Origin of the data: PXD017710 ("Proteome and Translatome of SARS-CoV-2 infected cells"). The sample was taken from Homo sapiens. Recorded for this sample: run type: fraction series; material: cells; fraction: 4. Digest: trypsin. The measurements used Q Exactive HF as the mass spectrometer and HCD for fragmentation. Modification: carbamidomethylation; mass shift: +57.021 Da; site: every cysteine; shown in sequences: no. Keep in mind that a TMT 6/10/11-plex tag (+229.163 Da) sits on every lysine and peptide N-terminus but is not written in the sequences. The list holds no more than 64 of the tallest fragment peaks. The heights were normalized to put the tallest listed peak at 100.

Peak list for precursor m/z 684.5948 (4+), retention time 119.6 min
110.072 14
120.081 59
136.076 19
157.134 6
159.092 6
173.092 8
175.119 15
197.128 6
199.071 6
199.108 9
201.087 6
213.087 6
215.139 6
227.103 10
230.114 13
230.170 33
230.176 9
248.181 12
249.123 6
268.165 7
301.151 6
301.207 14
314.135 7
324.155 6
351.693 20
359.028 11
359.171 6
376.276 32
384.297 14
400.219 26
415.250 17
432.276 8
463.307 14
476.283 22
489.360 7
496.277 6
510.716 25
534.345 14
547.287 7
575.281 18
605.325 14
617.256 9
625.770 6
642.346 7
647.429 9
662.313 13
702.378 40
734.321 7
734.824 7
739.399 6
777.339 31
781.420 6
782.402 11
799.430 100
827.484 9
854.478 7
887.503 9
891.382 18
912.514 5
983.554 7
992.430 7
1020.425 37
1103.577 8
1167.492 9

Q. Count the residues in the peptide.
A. Residue count: 23.

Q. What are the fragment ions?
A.
175.119  y1
476.283  y4
605.325  y5
702.378  y6
351.693  y6²⁺
799.430  y7
400.219  y7²⁺
912.514  y8
983.554  y9
301.207  b1
415.250  b2
575.281  b3
662.313  b4
777.339  b5
891.382  b6
1020.425  b7
1167.492  b8
781.420  y7-H2O
782.402  y7-NH3
547.287  a3
992.430  a7
173.092  internal-TA
197.128  internal-LT-H2O
199.108  internal-PE-CO
215.139  internal-LT
227.103  internal-PE
230.114  internal-TQ
249.123  internal-FT
301.151  internal-TQA
314.135  internal-PES
324.155  internal-PPE
120.081  imm F
230.170  tag ion

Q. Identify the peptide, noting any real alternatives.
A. ANCSDNEFTQALTAAIPPESLTR 0.99